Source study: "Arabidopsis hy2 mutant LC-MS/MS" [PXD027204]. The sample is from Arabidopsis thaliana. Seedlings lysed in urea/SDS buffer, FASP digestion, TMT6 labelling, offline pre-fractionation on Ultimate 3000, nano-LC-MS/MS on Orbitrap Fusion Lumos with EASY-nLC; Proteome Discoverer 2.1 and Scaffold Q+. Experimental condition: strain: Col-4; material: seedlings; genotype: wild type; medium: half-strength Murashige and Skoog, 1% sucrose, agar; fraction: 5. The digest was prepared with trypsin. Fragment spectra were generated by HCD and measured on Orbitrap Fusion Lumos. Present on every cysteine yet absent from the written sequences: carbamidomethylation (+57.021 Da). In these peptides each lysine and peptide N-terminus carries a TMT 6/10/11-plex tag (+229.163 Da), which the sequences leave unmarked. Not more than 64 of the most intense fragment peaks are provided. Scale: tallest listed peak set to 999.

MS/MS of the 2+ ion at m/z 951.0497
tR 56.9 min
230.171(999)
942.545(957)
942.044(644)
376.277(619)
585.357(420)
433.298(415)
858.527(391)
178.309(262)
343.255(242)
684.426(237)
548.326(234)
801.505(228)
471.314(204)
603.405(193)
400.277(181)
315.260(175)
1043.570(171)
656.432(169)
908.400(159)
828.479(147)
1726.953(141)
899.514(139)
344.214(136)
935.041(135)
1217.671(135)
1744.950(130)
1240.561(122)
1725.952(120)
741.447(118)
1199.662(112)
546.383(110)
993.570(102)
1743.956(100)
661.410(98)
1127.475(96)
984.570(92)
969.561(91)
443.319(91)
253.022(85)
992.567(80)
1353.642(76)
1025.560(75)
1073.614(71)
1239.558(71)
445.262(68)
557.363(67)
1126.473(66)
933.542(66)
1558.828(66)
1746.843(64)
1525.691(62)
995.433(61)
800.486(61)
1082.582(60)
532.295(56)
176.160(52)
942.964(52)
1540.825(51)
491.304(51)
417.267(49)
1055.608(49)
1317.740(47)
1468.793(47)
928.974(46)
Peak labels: none
Sequence: no confident match